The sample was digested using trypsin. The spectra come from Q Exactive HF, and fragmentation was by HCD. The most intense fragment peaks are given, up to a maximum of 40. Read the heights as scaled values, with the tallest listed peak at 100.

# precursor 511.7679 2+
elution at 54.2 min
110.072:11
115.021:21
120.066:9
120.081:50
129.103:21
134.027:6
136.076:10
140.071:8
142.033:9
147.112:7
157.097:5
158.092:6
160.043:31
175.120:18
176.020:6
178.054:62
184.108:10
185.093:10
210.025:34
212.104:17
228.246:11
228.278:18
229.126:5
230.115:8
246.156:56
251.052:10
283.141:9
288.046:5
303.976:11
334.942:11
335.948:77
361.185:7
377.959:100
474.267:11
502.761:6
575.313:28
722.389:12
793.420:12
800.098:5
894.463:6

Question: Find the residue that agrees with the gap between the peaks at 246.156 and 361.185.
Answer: The observed gap, 115.029, agrees with the residue mass of aspartate (D), 115.027.

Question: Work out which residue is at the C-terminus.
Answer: That is arginine (R).

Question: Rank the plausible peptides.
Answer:
1. QTAFTIDAR (99%)

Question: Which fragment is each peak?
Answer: [(120.081, "Imm-F"), (158.092, "y1-NH3"), (175.120, "y1"), (212.104, "b2-H2O"), (229.126, "y2-NH3"), (230.115, "b2"), (246.156, "y2"), (283.141, "b3-H2O"), (361.185, "y3"), (474.267, "y4"), (502.761, "p-H2O++"), (575.313, "y5"), (722.389, "y6"), (793.420, "y7"), (894.463, "y8")]

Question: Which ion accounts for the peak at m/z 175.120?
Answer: That peak, m/z 175.120, is y1: the last residue (R), charge 1+.